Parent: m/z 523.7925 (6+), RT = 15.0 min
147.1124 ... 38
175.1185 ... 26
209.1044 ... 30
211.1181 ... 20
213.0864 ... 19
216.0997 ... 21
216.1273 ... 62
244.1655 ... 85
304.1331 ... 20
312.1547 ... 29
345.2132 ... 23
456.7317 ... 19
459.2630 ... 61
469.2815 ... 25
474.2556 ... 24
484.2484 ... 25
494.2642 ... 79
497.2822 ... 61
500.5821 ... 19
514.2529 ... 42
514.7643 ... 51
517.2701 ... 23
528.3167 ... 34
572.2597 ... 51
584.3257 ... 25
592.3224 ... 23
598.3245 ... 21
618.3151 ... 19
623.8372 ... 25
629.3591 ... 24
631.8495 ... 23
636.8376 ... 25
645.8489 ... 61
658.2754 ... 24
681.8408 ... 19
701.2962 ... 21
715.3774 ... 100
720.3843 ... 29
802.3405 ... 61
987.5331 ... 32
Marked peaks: 175.12 is y_1; 211.12 is b_2-NH3; 312.15 is internal-PVD; 497.28 is b_5; 517.27 is y_5; 584.33 is y_17^3; 592.32 is y_12^2; 598.32 is b_6; 618.32 is y_6; 636.84 is b_13-H2O^2; 645.85 is b_13^2; 715.38 is y_7
Potential peptides:
1. ARPTATPPRPSGTPPVDKKPTAAKPTSSAPR | very likely, 90%
Modifications: none | Chemical formula: C136H229N43O42 | Backbone bonds with an ion: 9 of 30 | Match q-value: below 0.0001 | From protein: Microtubule-associated protein 4 (MAP4, P36225) | Measured neutral mass: 3136.711 Da

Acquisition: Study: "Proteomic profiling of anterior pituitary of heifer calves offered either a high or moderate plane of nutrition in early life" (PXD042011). Taxonomy: Bos taurus. Sample details: material: anterior pituitary; treatment: high plane of nutrition; time: 21 weeks of age. Proteins were cut into peptides with trypsin. The peptide ions were fragmented by HCD; the mass spectrometer was Q Exactive HF.